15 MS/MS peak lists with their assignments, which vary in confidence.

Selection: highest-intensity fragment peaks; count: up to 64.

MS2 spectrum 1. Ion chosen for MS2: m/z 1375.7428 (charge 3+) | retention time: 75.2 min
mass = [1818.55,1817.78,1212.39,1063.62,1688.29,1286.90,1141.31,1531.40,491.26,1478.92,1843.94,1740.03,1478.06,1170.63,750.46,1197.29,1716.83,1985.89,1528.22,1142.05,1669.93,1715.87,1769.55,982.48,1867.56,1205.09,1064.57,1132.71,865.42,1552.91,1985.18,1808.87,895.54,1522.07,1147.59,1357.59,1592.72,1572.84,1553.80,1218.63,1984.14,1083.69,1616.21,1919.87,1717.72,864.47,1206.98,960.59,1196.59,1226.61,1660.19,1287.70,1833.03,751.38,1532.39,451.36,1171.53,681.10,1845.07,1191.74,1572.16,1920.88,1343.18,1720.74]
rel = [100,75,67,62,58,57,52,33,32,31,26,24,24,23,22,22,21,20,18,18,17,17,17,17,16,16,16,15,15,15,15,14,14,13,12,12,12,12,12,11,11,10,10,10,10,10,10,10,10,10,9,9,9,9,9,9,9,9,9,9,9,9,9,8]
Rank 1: [+304.2071]-SVPPPISTSPWVYQPTYSYSSK[+304.2071]PTDGLEK[+304.2071] with an M+1 precursor (confidence 95%)
Bond coverage: 16 of 28 | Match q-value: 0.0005
Peak identities: 451.36 (y1); 750.46 (y4); 865.42 (y5); 1063.62 (y7); 1669.93 (y10); 1833.03 (y11); 1919.87 (y12); 960.59 (y12++); 1141.31 (y15++); 1205.09 (y16++); 1286.90 (y17++); 1478.06 (y20++); 1572.16 (y22++); 1720.74 (y25++); 1147.59 (y25+++); 1817.78 (y27++); 1212.39 (y27+++); 491.26 (b2); 895.54 (b6); 982.48 (b7); 1170.63 (b9); 1552.91 (b12); 1715.87 (b13); 1843.94 (b14); 1531.40 (b22++); 1688.29 (b25++); 1716.83 (b26++); 1478.92 (y8-NH3); 1083.69 (b8 or y14-H2O++); 751.38 (y4 isotope); 1064.57 (y7 isotope); 1171.53 (b9 isotope); 1553.80 (b12 isotope); 1845.07 (b14 isotope); 1920.88 (y12 isotope)

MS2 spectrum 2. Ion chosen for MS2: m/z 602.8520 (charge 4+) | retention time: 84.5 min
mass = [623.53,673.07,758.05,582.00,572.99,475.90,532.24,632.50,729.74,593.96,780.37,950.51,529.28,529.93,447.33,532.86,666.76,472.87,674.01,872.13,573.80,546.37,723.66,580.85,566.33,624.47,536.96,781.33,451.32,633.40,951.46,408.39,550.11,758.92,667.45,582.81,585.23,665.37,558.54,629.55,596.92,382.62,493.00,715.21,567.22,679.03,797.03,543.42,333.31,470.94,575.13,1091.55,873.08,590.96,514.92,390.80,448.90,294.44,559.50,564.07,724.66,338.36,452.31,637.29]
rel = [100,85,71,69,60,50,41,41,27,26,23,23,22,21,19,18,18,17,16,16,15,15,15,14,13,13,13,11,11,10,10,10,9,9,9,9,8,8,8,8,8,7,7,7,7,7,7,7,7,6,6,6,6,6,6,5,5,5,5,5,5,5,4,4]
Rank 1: [+304.2071]-NFVDIGIVTSIEINHK[+304.2071] with an M+1 precursor (confidence 99%)
Bond coverage: 12 of 15 | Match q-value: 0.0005
Peak identities: 451.32 (y1); 408.39 (y4++); 472.87 (y5++); 529.28 (y6++); 623.53 (y8++); 673.07 (y9++); 729.74 (y10++); 758.05 (y11++); 872.13 (y13++); 566.33 (b2); 665.37 (b3); 780.37 (b4); 950.51 (b6); 475.90 (b6++); 632.50 (b9++); 797.03 (b12++); 723.66 (b11-H2O++); 637.29 (a3); 572.99 (b8-H2O++ or y7++); 582.00 (b8++ or y13+++); 452.31 (y1 isotope); 781.33 (b4 isotope); 951.46 (b6 isotope)

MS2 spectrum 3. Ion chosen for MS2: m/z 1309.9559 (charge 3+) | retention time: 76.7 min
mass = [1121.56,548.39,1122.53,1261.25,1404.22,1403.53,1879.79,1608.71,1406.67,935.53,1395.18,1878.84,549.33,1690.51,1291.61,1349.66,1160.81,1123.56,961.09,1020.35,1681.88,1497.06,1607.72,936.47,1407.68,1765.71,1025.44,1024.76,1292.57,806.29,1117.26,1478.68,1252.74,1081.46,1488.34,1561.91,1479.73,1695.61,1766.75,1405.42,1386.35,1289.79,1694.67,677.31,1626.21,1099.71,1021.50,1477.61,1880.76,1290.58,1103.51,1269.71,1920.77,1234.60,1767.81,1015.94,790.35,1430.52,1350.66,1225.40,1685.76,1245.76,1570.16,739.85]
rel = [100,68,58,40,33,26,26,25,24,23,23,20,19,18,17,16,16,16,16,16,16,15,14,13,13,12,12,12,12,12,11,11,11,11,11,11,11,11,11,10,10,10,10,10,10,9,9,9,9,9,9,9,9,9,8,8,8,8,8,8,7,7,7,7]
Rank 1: [+304.2071]-LADDADDTPMEESALQNTNNAN[+0.9840]GIWEEEPK[+304.2071] with an M+1 precursor (confidence 85%)
Bond coverage: 16 of 29
Peak identities: 548.39 (y2); 677.31 (y3); 935.53 (y5); 1234.60 (y7); 1291.61 (y8); 1406.67 (y9); 1477.61 (y10); 961.09 (y14++); 1025.44 (y15++); 1081.46 (y16++); 1117.26 (y17++); 1160.81 (y18++); 1289.79 (y20++); 790.35 (b5); 1020.35 (b7); 1349.66 (b10); 1478.68 (b11); 1607.72 (b12); 1694.67 (b13); 1765.71 (b14); 1878.84 (b15); 1261.25 (b21++); 1497.06 (b25++); 1626.21 (b27++); 1690.51 (b28++); 1015.94 (y15-H2O++); 1103.51 (b8-H2O or y6-H2O); 1121.56 (y6 or b8); 1403.53 (y22++ or b24++); 549.33 (y2 isotope); 936.47 (y5 isotope); 1021.50 (b7 isotope); 1292.57 (y8 isotope); 1350.66 (b10 isotope); 1407.68 (y9 isotope); 1479.73 (b11 isotope); 1695.61 (b13 isotope); 1766.75 (b14 isotope); 1879.79 (b15 isotope)

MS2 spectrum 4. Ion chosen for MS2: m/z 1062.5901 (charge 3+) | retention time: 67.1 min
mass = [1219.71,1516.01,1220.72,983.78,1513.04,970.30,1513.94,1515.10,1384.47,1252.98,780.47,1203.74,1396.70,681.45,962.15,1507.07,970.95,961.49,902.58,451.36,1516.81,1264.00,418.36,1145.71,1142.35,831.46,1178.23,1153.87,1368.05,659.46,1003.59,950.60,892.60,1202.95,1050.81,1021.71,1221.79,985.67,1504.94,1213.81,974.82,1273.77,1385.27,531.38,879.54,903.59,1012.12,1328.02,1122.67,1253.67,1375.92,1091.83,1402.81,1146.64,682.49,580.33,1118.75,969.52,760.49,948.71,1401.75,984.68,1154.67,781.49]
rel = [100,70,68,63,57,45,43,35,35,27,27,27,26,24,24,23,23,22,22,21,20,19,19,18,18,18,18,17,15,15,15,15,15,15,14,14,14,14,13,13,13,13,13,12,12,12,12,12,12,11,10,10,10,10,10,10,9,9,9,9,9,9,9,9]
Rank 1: [+304.2071]-LLQTAATAAQQ[+0.9840]GGQANHPTAAVVTEK[+304.2071] (confidence 60%) or [+304.2071]-LLQTAATAAQQGGQAN[+0.9840]HPTAAVVTEK[+304.2071] (confidence 15%) or [+304.2071]-LLQTAATAAQQGGQ[+0.9840]ANHPTAAVVTEK[+304.2071] (confidence 10%) or [+304.2071]-LLQTAATAAQ[+0.9840]QGGQANHPTAAVVTEK[+304.2071] (confidence 5%)
The doubt is over which residue is modified.
Peak identities, taking the likeliest candidate: 451.36 (y1); 580.33 (y2); 681.45 (y3); 780.47 (y4); 879.54 (y5); 950.60 (y6); 1021.71 (y7); 1122.67 (y8); 1219.71 (y9); 892.60 (y15++); 1178.23 (y21++); 1213.81 (y22++); 1384.47 (y25++); 418.36 (b1); 531.38 (b2); 659.46 (b3); 760.49 (b4); 831.46 (b5); 902.58 (b6); 1003.59 (b7); 1145.71 (b9); 1273.77 (b10); 1402.81 (b11); 983.78 (b17++); 1118.75 (b20++); 1203.74 (b22++); 1253.67 (b23++); 1375.92 (y25-H2O++); 985.67 (b7-H2O); 682.49 (y3 isotope); 781.49 (y4 isotope); 903.59 (b6 isotope); 1146.64 (b9 isotope); 1220.72 (y9 isotope)

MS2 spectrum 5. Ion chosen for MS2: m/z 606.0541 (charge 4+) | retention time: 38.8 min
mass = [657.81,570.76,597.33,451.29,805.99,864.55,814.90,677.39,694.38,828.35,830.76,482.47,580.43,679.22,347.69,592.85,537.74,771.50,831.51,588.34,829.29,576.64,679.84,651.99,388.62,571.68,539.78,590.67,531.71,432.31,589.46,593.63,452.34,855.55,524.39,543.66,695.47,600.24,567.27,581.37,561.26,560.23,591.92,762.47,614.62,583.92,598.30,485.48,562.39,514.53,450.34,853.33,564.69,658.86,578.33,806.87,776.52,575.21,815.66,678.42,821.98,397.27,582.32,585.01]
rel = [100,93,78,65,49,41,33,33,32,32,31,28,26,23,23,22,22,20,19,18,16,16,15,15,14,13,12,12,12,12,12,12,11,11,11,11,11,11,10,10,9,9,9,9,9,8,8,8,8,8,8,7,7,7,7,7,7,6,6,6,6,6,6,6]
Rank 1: [+304.2071]-EHHN[+0.9840]GNFTDPSSVNEK[+304.2071] (confidence 60%) or [+304.2071]-EHHNGN[+0.9840]FTDPSSVNEK[+304.2071] (confidence 10%)
The doubt is over which residue is modified.
Peak identities, taking the likeliest candidate: 451.29 (y1); 580.43 (y2); 694.38 (y3); 397.27 (y4++); 679.22 (b9++); 814.90 (b12++); 864.55 (b13++); 657.81 (b15+++); 776.52 (y4-NH3); 805.99 (b12-H2O++); 771.50 (b11++ or y11++); 452.34 (y1 isotope); 581.37 (y2 isotope); 695.47 (y3 isotope)

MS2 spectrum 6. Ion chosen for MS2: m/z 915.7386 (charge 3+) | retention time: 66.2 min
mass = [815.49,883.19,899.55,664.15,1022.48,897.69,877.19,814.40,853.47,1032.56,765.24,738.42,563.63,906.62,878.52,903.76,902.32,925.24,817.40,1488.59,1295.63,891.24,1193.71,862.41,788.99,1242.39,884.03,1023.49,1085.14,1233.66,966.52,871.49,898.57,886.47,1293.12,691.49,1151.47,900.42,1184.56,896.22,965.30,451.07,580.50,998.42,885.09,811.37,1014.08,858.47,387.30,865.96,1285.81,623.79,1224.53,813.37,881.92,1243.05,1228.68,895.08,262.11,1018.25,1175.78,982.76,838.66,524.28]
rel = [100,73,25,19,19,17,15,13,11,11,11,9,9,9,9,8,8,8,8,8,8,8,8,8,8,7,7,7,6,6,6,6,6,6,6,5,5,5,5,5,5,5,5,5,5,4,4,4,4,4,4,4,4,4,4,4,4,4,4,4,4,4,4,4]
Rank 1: [+304.2071]-RNS[+79.9663]EGSELSC[+45.9877]TEGSLTSSLDSR (confidence 60%) or [+304.2071]-RNSEGS[+79.9663]ELSC[+45.9877]TEGSLTSSLDSR (confidence 25%) or [+304.2071]-RNSEGSELS[+79.9663]C[+45.9877]TEGSLTSSLDSR (confidence 5%)
The doubt is over which residue is modified.
Peak identities, taking the likeliest candidate: 262.11 (y2); 664.15 (y6); 765.24 (y7); 878.52 (y8); 965.30 (y9); 1022.48 (y10); 1151.47 (y11); 1488.59 (y14); 865.96 (y16++); 871.49 (b4); 862.41 (b12++); 891.24 (b13++); 1085.14 (b17++); 387.30 (b4-H3PO4++); 998.42 (b6-NH3); 580.50 (b8-H3PO4++); 623.79 (b9-H3PO4++); 738.42 (b10-H2O++); 813.37 (b12-H3PO4++); 925.24 (b14-H2O++); 1032.56 (b16-H2O++); 1193.71 (b20-H3PO4++); 853.47 (b12-H2O++ or b4-H2O); 883.19 (parent-H3PO4+++); 1023.49 (y10 isotope)

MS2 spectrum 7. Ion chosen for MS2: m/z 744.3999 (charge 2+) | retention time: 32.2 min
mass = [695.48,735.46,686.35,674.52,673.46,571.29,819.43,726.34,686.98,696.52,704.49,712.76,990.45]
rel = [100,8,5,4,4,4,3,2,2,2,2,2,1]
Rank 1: [+304.2071]-TTSRS[+79.9663]PVLSR (confidence 30%) or [+304.2071]-TTS[+79.9663]RSPVLSR (confidence 5%)
The doubt is over which residue is modified.
Peak identities, taking the likeliest candidate: 571.29 (y5); 819.43 (b5-H3PO4); 695.48 (parent-H3PO4++); 735.46 (parent-H2O++)

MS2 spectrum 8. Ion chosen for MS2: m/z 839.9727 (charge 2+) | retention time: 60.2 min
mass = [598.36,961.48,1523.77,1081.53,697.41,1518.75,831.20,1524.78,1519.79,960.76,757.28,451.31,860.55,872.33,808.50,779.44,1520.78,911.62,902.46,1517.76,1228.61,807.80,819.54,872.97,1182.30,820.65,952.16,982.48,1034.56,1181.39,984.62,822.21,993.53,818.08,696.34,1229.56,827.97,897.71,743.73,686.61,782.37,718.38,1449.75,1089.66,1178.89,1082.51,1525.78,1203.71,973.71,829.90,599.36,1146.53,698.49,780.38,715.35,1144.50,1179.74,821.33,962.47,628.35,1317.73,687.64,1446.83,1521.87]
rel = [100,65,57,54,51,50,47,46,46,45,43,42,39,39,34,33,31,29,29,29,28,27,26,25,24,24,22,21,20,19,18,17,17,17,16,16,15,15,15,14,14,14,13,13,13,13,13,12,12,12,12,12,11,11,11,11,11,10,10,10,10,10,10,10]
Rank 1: [+304.2071]-GGGGGGATYVFK[+304.2071] (confidence 99%)
Bond coverage: 9 of 11 | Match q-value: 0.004
Peak identities: 451.31 (y1); 598.36 (y2); 697.41 (y3); 860.55 (y4); 961.48 (y5); 1089.66 (y7); 1146.53 (y8); 1203.71 (y9); 1317.73 (y11); 718.38 (b7); 819.54 (b8); 982.48 (b9); 1081.53 (b10); 1228.61 (b11); 831.20 (parent-H2O++); 599.36 (y2 isotope); 698.49 (y3 isotope); 962.47 (y5 isotope); 1082.51 (b10 isotope); 1229.56 (b11 isotope)

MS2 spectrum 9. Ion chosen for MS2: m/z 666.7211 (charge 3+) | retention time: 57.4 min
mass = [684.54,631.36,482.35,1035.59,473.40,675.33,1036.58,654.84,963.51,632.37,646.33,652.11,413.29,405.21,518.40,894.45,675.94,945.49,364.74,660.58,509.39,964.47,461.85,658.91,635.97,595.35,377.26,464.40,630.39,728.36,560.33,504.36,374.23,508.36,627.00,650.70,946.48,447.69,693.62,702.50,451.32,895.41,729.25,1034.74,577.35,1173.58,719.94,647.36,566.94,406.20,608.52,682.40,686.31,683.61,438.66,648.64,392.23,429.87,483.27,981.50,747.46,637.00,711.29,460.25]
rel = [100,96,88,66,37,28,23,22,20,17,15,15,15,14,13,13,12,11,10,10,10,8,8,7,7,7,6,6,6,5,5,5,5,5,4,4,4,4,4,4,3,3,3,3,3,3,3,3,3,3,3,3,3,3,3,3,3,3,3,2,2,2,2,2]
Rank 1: [+304.2071]-SPAAPPPLPTT[-18.0106]SSGK[+304.2071] (confidence 50%) or [+304.2071]-SPAAPPPLPT[-18.0106]TSSGK[+304.2071] (confidence 35%)
The doubt is over which residue is modified.
Peak identities, taking the likeliest candidate: 451.32 (y1); 508.36 (y2); 595.35 (y3); 682.40 (y4); 963.51 (y7); 482.35 (y7++); 1173.58 (y9); 635.97 (y10++); 684.54 (y11++); 719.94 (y12++); 392.23 (b1); 560.33 (b3); 631.36 (b4); 728.36 (b5); 364.74 (b5++); 413.29 (b6++); 461.85 (b7++); 1035.59 (b8); 518.40 (b8++); 566.94 (b9++); 658.91 (b11++); 702.50 (b12++); 577.35 (y3-H2O); 747.46 (y5-H2O); 945.49 (y7-H2O); 473.40 (y7-H2O++); 675.33 (y11-H2O++); 509.39 (b8-H2O++); 632.37 (b4 isotope); 729.25 (b5 isotope); 946.48 (y7-H2O isotope); 964.47 (y7 isotope); 1036.58 (b8 isotope)

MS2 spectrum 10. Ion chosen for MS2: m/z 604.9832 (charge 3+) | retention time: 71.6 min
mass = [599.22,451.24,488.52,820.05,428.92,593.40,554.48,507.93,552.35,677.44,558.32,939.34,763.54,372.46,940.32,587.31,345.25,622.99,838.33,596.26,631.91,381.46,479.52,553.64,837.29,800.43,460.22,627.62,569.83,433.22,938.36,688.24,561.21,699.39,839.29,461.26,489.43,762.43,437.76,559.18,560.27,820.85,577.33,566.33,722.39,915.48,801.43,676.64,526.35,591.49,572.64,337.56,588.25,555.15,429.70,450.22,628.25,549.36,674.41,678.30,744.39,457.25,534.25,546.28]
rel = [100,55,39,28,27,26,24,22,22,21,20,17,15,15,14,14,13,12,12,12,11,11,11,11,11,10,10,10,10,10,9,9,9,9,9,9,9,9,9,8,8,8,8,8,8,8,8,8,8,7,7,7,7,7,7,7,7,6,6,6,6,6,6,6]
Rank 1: [+304.2071]-QIQSLTC[+45.9877]EVDGLR with an M+1 precursor (confidence 99%)
Bond coverage: 10 of 12 | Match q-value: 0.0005
Peak identities: 345.25 (y3); 460.22 (y4); 688.24 (y6); 837.29 (y7); 938.36 (y8); 526.35 (y9++); 569.83 (y10++); 433.22 (b1); 546.28 (b2); 674.41 (b3); 488.52 (b6++); 627.62 (b8++); 744.39 (b4-NH3)

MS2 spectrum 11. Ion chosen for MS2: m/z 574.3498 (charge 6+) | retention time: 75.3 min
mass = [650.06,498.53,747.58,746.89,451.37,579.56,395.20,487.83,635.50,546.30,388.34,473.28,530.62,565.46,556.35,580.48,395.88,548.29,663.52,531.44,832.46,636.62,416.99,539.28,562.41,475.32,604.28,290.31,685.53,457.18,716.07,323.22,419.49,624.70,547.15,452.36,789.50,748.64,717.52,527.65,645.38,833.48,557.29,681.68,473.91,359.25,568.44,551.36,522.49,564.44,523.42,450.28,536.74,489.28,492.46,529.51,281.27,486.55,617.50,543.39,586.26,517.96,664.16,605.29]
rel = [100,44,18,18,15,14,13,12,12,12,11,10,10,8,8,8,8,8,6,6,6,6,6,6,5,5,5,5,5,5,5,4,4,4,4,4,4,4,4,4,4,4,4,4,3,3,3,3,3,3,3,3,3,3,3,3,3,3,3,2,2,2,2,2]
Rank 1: [+304.2071]-ALDIDLDK[+304.2071]PLADSEK[+304.2071]LPIQK[+304.2071] with an M+2 precursor (confidence 99%)
Bond coverage: 7 of 19 | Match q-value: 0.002
Peak identities: 451.37 (y1); 579.56 (y2); 789.50 (y4); 395.20 (y4++); 650.06 (y12+++); 489.28 (b2); 717.52 (b4); 473.28 (b6++); 746.89 (b8++); 452.36 (y1 isotope)

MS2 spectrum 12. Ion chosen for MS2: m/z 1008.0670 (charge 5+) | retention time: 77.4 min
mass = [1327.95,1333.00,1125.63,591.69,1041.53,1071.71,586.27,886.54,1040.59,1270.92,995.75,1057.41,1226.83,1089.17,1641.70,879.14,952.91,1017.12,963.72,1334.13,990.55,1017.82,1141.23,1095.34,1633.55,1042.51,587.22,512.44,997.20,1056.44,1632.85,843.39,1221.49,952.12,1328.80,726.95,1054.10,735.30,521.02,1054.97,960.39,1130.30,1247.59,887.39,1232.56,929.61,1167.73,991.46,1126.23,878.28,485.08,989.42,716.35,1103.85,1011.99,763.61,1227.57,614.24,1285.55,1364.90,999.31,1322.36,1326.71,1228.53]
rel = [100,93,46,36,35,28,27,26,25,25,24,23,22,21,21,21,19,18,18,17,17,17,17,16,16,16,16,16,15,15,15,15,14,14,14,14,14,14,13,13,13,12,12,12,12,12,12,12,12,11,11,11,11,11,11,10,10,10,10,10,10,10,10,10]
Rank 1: [+304.2071]-MAGFDGSAWDEEEEEPPDHQYYNDFP[+15.9949]GK[+304.2071]EPPLGGVVDMR with an M+1 precursor (confidence 40%) or [+304.2071]-MAGFDGSAWDEEEEEPPDHQYYNDFPGK[+304.2071]EPPLGGVVDM[+15.9949]R with an M+1 precursor (confidence 15%) or [+304.2071]-M[+15.9949]AGFDGSAWDEEEEEPPDHQYYNDFPGK[+304.2071]EPPLGGVVDMR with an M+1 precursor (confidence 5%)
The doubt is over which residue is modified.
Peak identities, taking the likeliest candidate: 1040.59 (y10); 886.54 (y14++); 1017.82 (y16++); 1017.12 (y24+++); 1041.53 (b8); 1227.57 (b9); 1632.85 (b25++); 1333.00 (b29+++); 716.35 (y7-NH3); 1042.51 (b8 isotope); 1228.53 (b9 isotope)

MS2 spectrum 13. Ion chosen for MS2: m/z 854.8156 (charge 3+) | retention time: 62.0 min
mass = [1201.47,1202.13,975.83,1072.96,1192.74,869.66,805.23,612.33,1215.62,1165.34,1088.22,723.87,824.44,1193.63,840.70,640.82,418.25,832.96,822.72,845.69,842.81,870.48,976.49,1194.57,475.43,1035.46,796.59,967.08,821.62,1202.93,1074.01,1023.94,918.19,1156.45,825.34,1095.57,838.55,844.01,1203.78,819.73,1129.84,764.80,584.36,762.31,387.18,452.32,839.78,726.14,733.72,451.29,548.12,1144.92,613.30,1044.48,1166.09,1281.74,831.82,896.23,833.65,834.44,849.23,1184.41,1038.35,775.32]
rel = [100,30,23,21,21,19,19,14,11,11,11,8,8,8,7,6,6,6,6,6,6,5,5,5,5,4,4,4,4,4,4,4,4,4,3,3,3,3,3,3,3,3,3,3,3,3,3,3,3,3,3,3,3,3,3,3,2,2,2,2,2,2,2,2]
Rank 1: [+304.2071]-LGHPDTLNQGEFK[+304.2071]ELVR with an M+1 precursor (confidence 98%)
Bond coverage: 7 of 16 | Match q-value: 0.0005
Peak identities: 387.18 (y3); 1095.57 (y6); 1281.74 (y8); 869.66 (y12++); 975.83 (y14++); 1072.96 (y16++); 418.25 (b1); 475.43 (b2); 612.33 (b3); 824.44 (b5); 640.82 (b9++); 1088.22 (b14++); 584.36 (a3); 613.30 (b3 isotope); 825.34 (b5 isotope)

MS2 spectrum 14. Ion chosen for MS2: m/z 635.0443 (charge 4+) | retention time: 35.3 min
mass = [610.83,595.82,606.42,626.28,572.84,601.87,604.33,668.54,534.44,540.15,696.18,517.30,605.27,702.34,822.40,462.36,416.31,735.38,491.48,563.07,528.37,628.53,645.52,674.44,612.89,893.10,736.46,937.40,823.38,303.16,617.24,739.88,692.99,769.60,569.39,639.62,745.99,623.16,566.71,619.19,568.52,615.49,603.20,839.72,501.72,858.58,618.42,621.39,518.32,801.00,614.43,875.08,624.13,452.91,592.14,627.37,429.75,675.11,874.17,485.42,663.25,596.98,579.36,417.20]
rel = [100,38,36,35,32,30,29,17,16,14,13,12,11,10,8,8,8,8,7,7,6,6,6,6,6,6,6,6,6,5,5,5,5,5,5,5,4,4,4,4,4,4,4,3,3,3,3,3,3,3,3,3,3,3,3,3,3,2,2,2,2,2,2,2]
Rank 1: [+304.2071]-RNSY[+79.9663]RGHESEDSMSTLAGR (confidence 45%) or [+304.2071]-RNS[+79.9663]YRGHESEDSMSTLAGR (confidence 35%) or [+304.2071]-RNSYRGHES[+79.9663]EDSMSTLAGR (confidence 15%)
The doubt is over which residue is modified.
Peak identities, taking the likeliest candidate: 303.16 (y3); 416.31 (y4); 517.30 (y5); 604.33 (y6); 735.38 (y7); 822.40 (y8); 937.40 (y9); 626.28 (y16+++); 572.84 (b11+++); 601.87 (b12+++); 417.20 (y4 isotope); 518.32 (y5 isotope); 605.27 (y6 isotope); 823.38 (y8 isotope)

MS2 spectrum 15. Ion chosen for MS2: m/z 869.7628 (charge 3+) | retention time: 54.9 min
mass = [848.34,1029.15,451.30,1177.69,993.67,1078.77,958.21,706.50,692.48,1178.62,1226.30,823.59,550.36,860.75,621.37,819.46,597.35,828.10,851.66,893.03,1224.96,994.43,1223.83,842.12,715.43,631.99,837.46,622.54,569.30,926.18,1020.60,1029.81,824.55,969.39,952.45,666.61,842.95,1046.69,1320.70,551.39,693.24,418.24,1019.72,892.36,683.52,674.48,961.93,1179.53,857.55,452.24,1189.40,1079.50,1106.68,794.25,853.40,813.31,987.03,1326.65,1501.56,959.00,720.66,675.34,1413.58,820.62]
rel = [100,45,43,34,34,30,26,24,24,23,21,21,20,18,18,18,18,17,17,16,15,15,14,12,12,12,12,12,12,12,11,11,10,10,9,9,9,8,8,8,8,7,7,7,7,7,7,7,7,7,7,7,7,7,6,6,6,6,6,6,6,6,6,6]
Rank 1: [+304.2071]-TYPGVM[+15.9949]HSSC[+45.9877]PQEMAAVK[+304.2071] with an M+1 precursor (confidence 90%) or [+304.2071]-TYP[+15.9949]GVMHSSC[+45.9877]PQEMAAVK[+304.2071] with an M+1 precursor (confidence 10%)
The doubt is over which residue is modified.
Bond coverage: 13 of 17 | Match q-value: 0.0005
Peak identities, taking the likeliest candidate: 451.30 (y1); 550.36 (y2); 621.37 (y3); 692.48 (y4); 823.59 (y5); 952.45 (y6); 1177.69 (y8); 1326.65 (y9); 1413.58 (y10); 893.03 (y13++); 1019.72 (y16++); 569.30 (b2); 969.39 (b6); 1106.68 (b7); 597.35 (b8++); 715.43 (b10++); 828.10 (b12++); 892.36 (b13++); 958.21 (b14++); 993.67 (b15++); 1029.15 (b16++); 1078.77 (b17++); 674.48 (y4-H2O); 961.93 (y15-H2O++); 631.99 (b9-H2O++); 706.50 (b10-H2O++); 452.24 (y1 isotope); 824.55 (y5 isotope); 1178.62 (y8 isotope)

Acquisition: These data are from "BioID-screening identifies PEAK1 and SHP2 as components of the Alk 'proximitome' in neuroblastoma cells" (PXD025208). The sample under study is from Homo sapiens. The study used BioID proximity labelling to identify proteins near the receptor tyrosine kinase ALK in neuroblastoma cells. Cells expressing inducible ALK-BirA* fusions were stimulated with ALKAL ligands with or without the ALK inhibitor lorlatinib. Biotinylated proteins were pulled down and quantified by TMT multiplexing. Sample conditions: strain: neuroblastoma cell line expressing inducible ALK-BirA*; material: cells; extract: streptavidin pull-down of biotinylated proteins. Digestion enzyme: trypsin. Setup: Orbitrap Fusion Lumos, CID. Fragment tolerance: 0.5 m/z.